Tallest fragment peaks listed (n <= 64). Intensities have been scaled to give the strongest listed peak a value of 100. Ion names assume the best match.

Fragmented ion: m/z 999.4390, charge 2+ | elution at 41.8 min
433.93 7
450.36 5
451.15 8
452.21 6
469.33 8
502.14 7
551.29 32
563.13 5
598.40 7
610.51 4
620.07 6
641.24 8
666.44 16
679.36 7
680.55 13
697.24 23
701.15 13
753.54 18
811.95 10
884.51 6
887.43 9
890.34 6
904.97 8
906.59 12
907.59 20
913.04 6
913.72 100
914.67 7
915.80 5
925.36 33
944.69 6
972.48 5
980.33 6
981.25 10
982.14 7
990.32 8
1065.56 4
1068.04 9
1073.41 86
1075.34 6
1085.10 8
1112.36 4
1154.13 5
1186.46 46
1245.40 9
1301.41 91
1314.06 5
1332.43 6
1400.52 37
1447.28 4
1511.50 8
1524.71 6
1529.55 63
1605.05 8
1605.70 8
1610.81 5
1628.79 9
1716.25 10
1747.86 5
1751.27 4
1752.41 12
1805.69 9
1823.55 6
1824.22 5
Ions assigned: {"913.72": "y16^2", "1301.41": "y11", "1073.41": "y9", "1529.55": "y13", "1186.46": "y10", "1400.52": "y12", "925.36": "b9", "551.29": "y5", "697.24": "b7", "907.59": "b9-H2O", "753.54": "y7", "666.44": "y6", "701.15": "y12^2", "1752.41": "b16", "1628.79": "y14", "1245.40": "b11", "1805.69": "b17-H2O", "469.33": "b5", "1605.70": "b15", "990.32": "p-H2O^2", "451.15": "b5-H2O", "1511.50": "y13-H2O", "679.36": "b7-H2O", "598.40": "b6", "1823.55": "b17", "1332.43": "b12", "1610.81": "y14-H2O"}
Peptide call: GNPTVEVDIC(cam)C(cam)SDGTFAR
Estimated confidence: secure, 99%
Elemental formula: C81H128N24O31S2
Calculated monoisotopic mass: 1996.8619 Da
Share of listed intensity explained: 74%
Cleavages seen: 13 of 17
Protein: phosphopyruvate hydratase (LOC_Os03g14450, Q10P35)
Position in protein: 18-35
Observed mass: 1996.863 Da
Residues the ladder does not order: G1-N2, P3-T4, G14-T15

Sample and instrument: Organism: Oryza sativa. Recorded for this sample: material: undifferentiated cultured cells; extract: tryptic digest; fraction: SCX flow-through. Protein digestion was performed with trypsin. Fragmentation by CID; spectra measured on LTQ Orbitrap. Fragment masses are of low resolution, good to about 0.5 m/z.